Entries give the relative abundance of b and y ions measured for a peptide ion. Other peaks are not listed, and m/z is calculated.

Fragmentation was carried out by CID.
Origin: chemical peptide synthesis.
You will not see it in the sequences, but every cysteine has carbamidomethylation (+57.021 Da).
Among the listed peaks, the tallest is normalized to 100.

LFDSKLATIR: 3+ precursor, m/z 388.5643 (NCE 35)
175.119/5 <y(1)>
261.160/18 <b(2)>
287.190/2 <y(5)++>
288.203/3 <y(2)>
296.160/1 <b(5)++>
351.237/3 <y(6)++>
352.703/1 <b(6)++>
376.187/9 <b(3)>
394.753/11 <y(7)++>
452.267/100 <y(8)++>
460.288/7 <y(4)>
463.219/1 <b(4)>
525.801/64 <y(9)++>
573.372/6 <y(5)>
591.314/1 <b(5)>

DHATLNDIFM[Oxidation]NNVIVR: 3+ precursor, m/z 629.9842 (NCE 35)
243.674/4 <y(4)++>
253.093/4 <b(2)>
274.187/32 <y(2)>
300.695/5 <y(5)++>
324.130/2 <b(3)>
326.656/2 <b(6)++>
357.716/2 <y(6)++>
384.170/8 <b(7)++>
387.271/44 <y(3)>
425.178/2 <b(4)>
431.234/21 <y(7)++>
440.712/12 <b(8)++>
486.340/26 <y(4)>
504.768/100 <y(8)++>
514.246/20 <b(9)++>
538.262/6 <b(5)>
561.310/6 <y(9)++>
587.763/27 <b(10)++>
600.383/19 <y(5)>
618.824/36 <y(10)++>
644.785/10 <b(11)++>
652.305/6 <b(6)>
675.845/5 <y(11)++>
701.806/18 <b(12)++>
714.426/38 <y(6)>
732.387/2 <y(12)++>
751.341/70 <b(13)++>
767.332/37 <b(7)>
782.911/2 <y(13)++>
807.883/45 <b(14)++>
818.430/5 <y(14)++>
857.417/32 <b(15)++>
861.461/32 <y(7)>
880.416/63 <b(8)>
886.959/7 <y(15)++>
1008.530/30 <y(8)>
1027.484/12 <b(9)>
1174.520/2 <b(10)>

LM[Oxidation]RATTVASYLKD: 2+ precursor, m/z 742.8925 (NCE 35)
262.140/14 <y(2)>
375.224/9 <y(3)>
474.253/5 <b(9)++>
488.265/5 <b(4)>
538.287/9 <y(4)>
555.784/9 <b(10)++>
589.313/5 <b(5)>
612.833/14 <y(11)++>
625.319/18 <y(5)>
676.374/64 <b(12)++>
686.350/27 <y(12)++>
690.360/5 <b(6)>
696.356/18 <y(6)>
789.429/23 <b(7)>
860.466/18 <b(8)>
947.498/14 <b(9)>
1110.561/45 <b(10)>
1223.645/100 <b(11)>
1224.658/55 <y(11)>

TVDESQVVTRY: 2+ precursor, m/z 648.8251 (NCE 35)
201.123/3 <b(2)>
316.150/3 <b(3)>
338.182/12 <y(2)>
426.732/1 <y(7)++>
439.230/25 <y(3)>
445.193/3 <b(4)>
532.225/2 <b(5)>
538.298/25 <y(4)>
548.767/5 <y(9)++>
558.288/100 <b(10)++>
637.367/8 <y(5)>
660.284/2 <b(6)>
759.352/10 <b(7)>
765.425/5 <y(6)>
852.457/6 <y(7)>
858.420/9 <b(8)>
959.468/5 <b(9)>
981.500/3 <y(8)>
1096.527/22 <y(9)>
1115.569/9 <b(10)>